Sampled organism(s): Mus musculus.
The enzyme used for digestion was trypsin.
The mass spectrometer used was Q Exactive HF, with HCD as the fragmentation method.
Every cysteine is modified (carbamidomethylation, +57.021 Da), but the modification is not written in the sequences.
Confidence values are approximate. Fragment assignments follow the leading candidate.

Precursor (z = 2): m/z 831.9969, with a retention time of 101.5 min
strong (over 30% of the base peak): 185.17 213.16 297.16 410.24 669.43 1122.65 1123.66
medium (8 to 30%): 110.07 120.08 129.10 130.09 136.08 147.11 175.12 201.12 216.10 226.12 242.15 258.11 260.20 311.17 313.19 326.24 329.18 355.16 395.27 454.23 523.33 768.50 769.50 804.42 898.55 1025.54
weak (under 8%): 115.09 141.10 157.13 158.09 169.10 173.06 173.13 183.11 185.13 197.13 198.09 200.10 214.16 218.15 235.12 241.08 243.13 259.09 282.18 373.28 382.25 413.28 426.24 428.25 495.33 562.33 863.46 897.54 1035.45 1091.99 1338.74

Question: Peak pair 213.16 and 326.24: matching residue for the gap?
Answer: They sit 113.08 apart, and that matches leucine or isoleucine (L/I) (residue mass 113.08).

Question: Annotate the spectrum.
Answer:
m/z 147.11: y1
m/z 260.20: y2
m/z 373.28: y3
m/z 669.43: y6
m/z 768.50: y7
m/z 897.54: y8
m/z 1122.65: y10
m/z 213.16: b2
m/z 326.24: b3
m/z 413.28: b4
m/z 129.10: y1-H2O
m/z 130.09: y1-NH3
m/z 395.27: b4-H2O
m/z 523.33: b5-H2O
m/z 185.17: a2
m/z 297.16: PAQ internal
m/z 311.17: ISQ-H2O internal
m/z 313.19: AQL internal
m/z 329.18: ISQ internal
m/z 355.16: PQE internal
m/z 410.24: PAQL internal
m/z 426.24: ISQP internal
m/z 428.25: VISQ internal
m/z 454.23: PQEV internal

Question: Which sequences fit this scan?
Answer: IVISQPQEVPAQLLK
Chance of being right: 99%

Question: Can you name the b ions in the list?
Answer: b2, b3 and b4.

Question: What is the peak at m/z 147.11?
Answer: At m/z 147.11 the ion is y1, which denotes the last residue (K), charge 1+.

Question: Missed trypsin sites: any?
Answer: None.